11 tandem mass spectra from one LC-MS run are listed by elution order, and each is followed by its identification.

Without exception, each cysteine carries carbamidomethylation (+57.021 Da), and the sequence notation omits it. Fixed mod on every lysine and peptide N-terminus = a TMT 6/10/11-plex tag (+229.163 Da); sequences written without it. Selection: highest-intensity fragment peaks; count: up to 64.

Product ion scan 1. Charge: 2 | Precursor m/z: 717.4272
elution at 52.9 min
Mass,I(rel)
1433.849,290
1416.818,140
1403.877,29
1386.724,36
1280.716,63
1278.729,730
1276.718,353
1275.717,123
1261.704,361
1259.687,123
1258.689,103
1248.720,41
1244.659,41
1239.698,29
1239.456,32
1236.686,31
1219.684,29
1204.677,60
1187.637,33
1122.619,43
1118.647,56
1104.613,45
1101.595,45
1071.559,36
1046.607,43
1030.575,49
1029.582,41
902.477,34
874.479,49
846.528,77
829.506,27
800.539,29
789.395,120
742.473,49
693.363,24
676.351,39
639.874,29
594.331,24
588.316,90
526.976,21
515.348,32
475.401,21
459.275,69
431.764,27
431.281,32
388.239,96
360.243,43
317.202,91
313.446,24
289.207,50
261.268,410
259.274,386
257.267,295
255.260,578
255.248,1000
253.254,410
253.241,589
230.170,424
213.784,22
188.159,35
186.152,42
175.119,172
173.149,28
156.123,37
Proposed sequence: SAAESNLKR, 90%
Modified residues: only the fixed ones; Molecular formula: C55[13C]8H110N16[15N]2O19
Fragment assignments:
* 175.119 = y1
* 230.170 = tag ion
* 289.207 = a1
* 317.202 = b1
* 360.243 = a2
* 388.239 = b2
* 431.281 = a3
* 459.275 = b3
* 515.348 = y2-NH3
* 588.316 = b4
* 742.473 = y4-NH3
* 789.395 = b6
* 829.506 = y5-NH3
* 846.528 = y5
* 874.479 = a7
* 902.477 = b7
* 1029.582 = y7-NH3
* 1046.607 = y7
* 1433.849 = prec

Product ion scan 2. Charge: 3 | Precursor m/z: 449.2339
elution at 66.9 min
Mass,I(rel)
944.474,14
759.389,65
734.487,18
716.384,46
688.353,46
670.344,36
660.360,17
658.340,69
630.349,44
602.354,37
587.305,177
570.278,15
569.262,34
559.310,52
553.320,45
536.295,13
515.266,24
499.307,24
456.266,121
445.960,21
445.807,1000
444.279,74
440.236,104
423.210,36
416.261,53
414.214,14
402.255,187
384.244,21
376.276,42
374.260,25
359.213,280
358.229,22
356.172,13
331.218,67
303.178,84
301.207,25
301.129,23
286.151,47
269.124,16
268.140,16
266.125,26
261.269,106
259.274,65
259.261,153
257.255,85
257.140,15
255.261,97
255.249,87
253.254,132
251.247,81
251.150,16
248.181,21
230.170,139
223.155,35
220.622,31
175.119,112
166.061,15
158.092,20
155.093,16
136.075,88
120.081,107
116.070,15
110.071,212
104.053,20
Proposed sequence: EPMTAFHQR, 99%
Modified residues: only the fixed ones; Molecular formula: C56[13C]4H93N16[15N]O16S
Fragment assignments:
* 104.053 = Imm-M
* 110.071 = Imm-H
* 120.081 = Imm-F
* 158.092 = y1-NH3
* 175.119 = y1
* 220.622 = y3^2+
* 230.170 = tag ion
* 286.151 = y2-NH3
* 303.178 = y2
* 331.218 = a1
* 356.172 = internal AFH
* 359.213 = b1
* 423.210 = y3-NH3
* 440.236 = y3
* 456.266 = b2
* 559.310 = a3
* 570.278 = y4-NH3
* 587.305 = b3
* 658.340 = y5
* 660.360 = a4
* 670.344 = b4-H2O
* 688.353 = b4
* 759.389 = b5

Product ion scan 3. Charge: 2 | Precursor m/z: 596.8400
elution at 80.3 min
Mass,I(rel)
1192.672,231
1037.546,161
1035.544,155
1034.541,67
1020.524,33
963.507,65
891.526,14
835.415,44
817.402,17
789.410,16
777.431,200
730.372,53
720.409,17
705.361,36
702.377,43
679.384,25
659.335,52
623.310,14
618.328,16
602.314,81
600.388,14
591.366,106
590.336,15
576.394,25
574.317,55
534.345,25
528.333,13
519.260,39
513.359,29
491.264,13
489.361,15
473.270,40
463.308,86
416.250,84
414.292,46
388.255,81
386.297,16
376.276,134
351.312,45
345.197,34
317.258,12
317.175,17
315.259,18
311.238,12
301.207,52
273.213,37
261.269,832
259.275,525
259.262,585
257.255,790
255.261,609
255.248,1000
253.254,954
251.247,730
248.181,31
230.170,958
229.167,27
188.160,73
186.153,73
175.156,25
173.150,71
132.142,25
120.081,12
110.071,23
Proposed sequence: WGEGASK, 90%
Modified residues: only the fixed ones; Molecular formula: C48[13C]8H87N11[15N]2O15
Fragment assignments:
* 230.170 = tag ion
* 376.276 = y1
* 388.255 = a1
* 416.250 = b1
* 463.308 = y2
* 473.270 = b2
* 534.345 = y3
* 574.317 = a3
* 591.366 = y4
* 602.314 = b3
* 659.335 = b4
* 702.377 = a5
* 720.409 = y5
* 730.372 = b5
* 777.431 = y6
* 789.410 = a6
* 817.402 = b6
* 1192.672 = prec

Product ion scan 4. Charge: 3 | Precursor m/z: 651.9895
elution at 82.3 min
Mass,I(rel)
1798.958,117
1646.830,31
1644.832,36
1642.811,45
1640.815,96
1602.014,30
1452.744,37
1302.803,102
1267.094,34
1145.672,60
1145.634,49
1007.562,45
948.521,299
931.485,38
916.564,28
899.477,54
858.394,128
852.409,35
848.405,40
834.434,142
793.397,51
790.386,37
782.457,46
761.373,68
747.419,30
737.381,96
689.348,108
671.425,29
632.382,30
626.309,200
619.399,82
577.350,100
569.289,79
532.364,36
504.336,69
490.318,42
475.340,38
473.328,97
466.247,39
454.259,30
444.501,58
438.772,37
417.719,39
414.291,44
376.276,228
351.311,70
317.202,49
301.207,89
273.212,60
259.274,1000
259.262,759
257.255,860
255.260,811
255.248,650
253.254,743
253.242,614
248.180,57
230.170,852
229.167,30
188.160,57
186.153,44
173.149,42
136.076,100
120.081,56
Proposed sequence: SHDGYSFPPCSNK, 90%
Modified residues: only the fixed ones; Molecular formula: C80[13C]8H130N20[15N]2O26S
Fragment assignments:
* 120.081 = Imm-F
* 136.076 = Imm-Y
* 230.170 = tag ion
* 317.202 = b1
* 376.276 = y1
* 417.719 = y5^2+
* 454.259 = b2
* 466.247 = y6^2+
* 490.318 = y2
* 569.289 = b3
* 577.350 = y3
* 626.309 = b4
* 737.381 = y4
* 834.434 = y5
* 858.394 = b6-H2O
* 931.485 = y6
Likely interfering peptide: MKDDPQYSGVK, charge 3, m/z 652.37; its peaks: y3 532.364, y4 619.399, y5 782.457, b4 948.521

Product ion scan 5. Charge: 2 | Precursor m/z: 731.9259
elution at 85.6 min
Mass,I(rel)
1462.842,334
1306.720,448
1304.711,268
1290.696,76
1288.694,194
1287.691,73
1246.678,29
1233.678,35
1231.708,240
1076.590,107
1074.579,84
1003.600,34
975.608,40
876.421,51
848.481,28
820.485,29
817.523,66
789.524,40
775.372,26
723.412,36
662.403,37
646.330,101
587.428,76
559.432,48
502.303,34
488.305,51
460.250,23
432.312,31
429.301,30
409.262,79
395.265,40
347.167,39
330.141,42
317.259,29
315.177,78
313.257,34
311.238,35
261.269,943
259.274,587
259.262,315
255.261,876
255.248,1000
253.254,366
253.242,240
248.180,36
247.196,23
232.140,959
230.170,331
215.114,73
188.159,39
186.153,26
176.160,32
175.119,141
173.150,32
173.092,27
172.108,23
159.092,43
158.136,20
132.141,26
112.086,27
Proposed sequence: KTEWLDGR, 99%
Modified residues: only the fixed ones; Molecular formula: C60[13C]8H109N15[15N]2O18
Fragment assignments:
* 112.086 = Imm-R-NH3
* 159.092 = Imm-W
* 175.119 = y1
* 215.114 = y2-NH3
* 230.170 = tag ion
* 232.140 = y2
* 330.141 = y3-NH3
* 347.167 = y3
* 460.250 = y4
* 502.303 = b4^2+
* 559.432 = a1
* 587.428 = b1
* 646.330 = y5
* 723.412 = prec-NH3^2+
* 775.372 = y6
* 789.524 = a3
* 817.523 = b3
* 876.421 = y7
* 975.608 = a4
* 1003.600 = b4
* 1231.708 = b6
* 1462.842 = prec

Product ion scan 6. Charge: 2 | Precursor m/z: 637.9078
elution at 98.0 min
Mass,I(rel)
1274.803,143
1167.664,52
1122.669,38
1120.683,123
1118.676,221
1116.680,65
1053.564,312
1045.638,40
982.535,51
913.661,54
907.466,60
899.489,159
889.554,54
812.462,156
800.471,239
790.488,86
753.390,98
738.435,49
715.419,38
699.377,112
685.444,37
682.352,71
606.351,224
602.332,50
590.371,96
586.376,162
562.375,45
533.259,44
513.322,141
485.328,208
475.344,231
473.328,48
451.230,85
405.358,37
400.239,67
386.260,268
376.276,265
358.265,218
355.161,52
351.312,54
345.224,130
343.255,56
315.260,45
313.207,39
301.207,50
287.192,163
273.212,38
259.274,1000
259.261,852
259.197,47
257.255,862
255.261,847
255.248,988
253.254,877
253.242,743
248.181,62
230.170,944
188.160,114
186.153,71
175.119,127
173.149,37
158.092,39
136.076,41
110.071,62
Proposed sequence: GVVTVDVK, 99%
Modified residues: only the fixed ones; Molecular formula: C52[13C]8H105N11[15N]2O16
Fragment assignments:
* 230.170 = tag ion
* 259.197 = a1
* 287.192 = b1
* 345.224 = y4^2+
* 358.265 = a2
* 376.276 = y1
* 386.260 = b2
* 475.344 = y2
* 485.328 = b3
* 586.376 = b4
* 590.371 = y3
* 685.444 = b5
* 790.488 = y5
* 800.471 = b6
* 889.554 = y6
* 1274.803 = prec

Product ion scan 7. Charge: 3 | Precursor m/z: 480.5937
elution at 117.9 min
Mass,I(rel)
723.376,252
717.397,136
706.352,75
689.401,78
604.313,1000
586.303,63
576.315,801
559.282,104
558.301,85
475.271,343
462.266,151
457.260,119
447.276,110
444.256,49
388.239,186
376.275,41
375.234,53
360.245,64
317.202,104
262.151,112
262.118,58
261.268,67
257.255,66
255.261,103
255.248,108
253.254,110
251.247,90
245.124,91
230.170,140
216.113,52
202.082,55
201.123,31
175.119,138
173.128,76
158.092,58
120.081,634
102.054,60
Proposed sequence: SASEIFNSISR, 99%
Modified residues: only the fixed ones; Molecular formula: C59[13C]4H103N16[15N]O21
Fragment assignments:
* 102.054 = Imm-E
* 120.081 = Imm-F
* 158.092 = y1-NH3
* 173.128 = internal SI-CO
* 175.119 = y1
* 201.123 = internal SI
* 202.082 = internal NS
* 230.170 = tag ion
* 245.124 = y2-NH3
* 262.118 = internal FN
* 262.151 = y2
* 317.202 = b1
* 360.245 = a2
* 375.234 = y3
* 388.239 = b2
* 444.256 = y4-H2O
* 447.276 = a3
* 457.260 = b3-H2O
* 462.266 = y4
* 475.271 = b3
* 558.301 = y5-H2O
* 559.282 = y5-NH3
* 576.315 = y5
* 586.303 = b4-H2O
* 604.313 = b4
* 689.401 = a5
* 706.352 = y6-NH3
* 717.397 = b5
* 723.376 = y6

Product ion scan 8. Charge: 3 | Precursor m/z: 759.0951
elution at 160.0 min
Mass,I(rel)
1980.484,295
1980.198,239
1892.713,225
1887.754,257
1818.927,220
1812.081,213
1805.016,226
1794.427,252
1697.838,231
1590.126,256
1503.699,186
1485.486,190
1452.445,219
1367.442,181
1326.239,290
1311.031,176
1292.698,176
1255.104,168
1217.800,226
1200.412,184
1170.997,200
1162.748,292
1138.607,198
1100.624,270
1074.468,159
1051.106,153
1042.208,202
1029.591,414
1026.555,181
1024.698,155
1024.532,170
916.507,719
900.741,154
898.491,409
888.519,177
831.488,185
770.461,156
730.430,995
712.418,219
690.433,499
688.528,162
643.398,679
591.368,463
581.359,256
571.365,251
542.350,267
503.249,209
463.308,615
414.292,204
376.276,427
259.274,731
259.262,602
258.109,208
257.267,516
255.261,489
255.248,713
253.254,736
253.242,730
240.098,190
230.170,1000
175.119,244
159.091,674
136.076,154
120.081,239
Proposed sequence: ALQTSWIAVEQEVQSK, 99%
Modified residues: only the fixed ones; Molecular formula: C96[13C]8H169N23[15N]2O31
Fragment assignments:
* 159.091 = Imm-W
* 230.170 = tag ion
* 376.276 = y1
* 414.292 = b2
* 463.308 = y2
* 542.350 = b3
* 591.368 = y3
* 643.398 = b4
* 690.433 = y4
* 712.418 = b5-H2O
* 730.430 = b5
* 888.519 = a6
* 898.491 = b6-H2O
* 916.507 = b6
* 1029.591 = b7
* 1100.624 = b8

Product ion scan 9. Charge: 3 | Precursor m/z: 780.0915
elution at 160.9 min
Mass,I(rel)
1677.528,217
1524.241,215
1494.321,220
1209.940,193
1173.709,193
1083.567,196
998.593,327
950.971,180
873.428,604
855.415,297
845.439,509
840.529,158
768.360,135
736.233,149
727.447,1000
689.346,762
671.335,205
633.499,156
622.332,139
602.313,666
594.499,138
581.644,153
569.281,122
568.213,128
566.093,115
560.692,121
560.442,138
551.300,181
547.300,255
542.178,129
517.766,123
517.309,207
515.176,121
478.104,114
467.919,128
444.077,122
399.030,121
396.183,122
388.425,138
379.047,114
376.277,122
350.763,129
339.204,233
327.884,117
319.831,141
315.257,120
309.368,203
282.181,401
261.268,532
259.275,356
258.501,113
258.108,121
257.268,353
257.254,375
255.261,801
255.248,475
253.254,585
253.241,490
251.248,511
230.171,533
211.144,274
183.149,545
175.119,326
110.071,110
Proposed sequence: GWESPSPIQEASIPIALTGR, 90%
Modified residues: only the fixed ones; Molecular formula: C102[13C]4H169N26[15N]O32
Fragment assignments:
* 175.119 = y1
* 230.171 = tag ion
* 282.181 = internal PIA
* 339.204 = internal PIQ
* 517.309 = y5
* 602.313 = b3
* 671.335 = b4-H2O
* 689.346 = b4
* 727.447 = y7
* 840.529 = y8
* 845.439 = a6
* 855.415 = b6-H2O
* 873.428 = b6
* 998.593 = y10
* 1083.567 = b8

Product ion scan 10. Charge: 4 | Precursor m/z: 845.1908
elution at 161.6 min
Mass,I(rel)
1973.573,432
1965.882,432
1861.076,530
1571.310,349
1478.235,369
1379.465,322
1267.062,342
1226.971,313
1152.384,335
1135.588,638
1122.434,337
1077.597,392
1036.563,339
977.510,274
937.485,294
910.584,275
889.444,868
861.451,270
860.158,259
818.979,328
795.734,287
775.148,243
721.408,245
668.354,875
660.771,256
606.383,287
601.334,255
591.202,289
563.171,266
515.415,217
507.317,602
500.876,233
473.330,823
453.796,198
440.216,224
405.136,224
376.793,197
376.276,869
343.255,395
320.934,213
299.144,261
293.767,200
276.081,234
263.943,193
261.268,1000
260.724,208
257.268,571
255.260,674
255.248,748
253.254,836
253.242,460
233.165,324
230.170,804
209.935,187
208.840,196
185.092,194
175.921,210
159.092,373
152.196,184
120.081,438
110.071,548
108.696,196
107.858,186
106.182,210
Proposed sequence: DHSVPEGLAHIALWNQAMLQSEDVMK, 90%
Modified residues: only the fixed ones; Molecular formula: C143[13C]8H239N37[15N]2O44S2
Fragment assignments:
* 110.071 = Imm-H
* 159.092 = Imm-W
* 230.170 = tag ion
* 376.276 = y1
* 507.317 = y2
* 606.383 = y3
* 668.354 = b4
* 721.408 = y4
* 937.485 = y6
* 1135.588 = b9

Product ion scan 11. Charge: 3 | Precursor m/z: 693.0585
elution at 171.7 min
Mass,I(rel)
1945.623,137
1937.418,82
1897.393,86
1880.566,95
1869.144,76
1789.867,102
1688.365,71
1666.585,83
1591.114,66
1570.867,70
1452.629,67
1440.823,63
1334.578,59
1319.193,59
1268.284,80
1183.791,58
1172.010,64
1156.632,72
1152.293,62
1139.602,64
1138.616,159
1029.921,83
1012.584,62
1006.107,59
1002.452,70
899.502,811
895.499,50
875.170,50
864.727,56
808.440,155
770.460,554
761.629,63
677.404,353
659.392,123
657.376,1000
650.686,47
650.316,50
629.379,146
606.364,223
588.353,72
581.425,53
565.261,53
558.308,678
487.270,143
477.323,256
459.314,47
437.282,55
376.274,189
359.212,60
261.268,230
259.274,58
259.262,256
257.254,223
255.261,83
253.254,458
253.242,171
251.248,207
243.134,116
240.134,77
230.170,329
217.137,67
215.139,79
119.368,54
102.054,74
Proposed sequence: EQAVLELGSLMAETK, 99%
Modified residues: only the fixed ones; Molecular formula: C85[13C]8H159N19[15N]2O29S
Fragment assignments:
* 102.054 = Imm-E
* 215.139 = internal LE-CO
* 230.170 = tag ion
* 243.134 = internal LE
* 359.212 = b1
* 376.274 = y1
* 459.314 = y2-H2O
* 477.323 = y2
* 487.270 = b2
* 558.308 = b3
* 588.353 = y3-H2O
* 606.364 = y3
* 629.379 = a4
* 657.376 = b4
* 659.392 = y4-H2O
* 677.404 = y4
* 770.460 = b5
* 808.440 = y5
* 899.502 = b6
* 1012.584 = b7
* 1156.632 = b9

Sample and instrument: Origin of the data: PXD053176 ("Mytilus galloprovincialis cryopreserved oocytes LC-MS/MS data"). Taxon: Mytilus galloprovincialis. Sample details: material: oocytes; multiplexed conditions: seawater control, DMSO 1.5 M, ethylene glycol 1.5 M, each cryoprotectant with flash freezing or monitored slow freezing; fraction: 5. Cleavage enzyme: trypsin. The instrument used was LTQ Orbitrap Elite.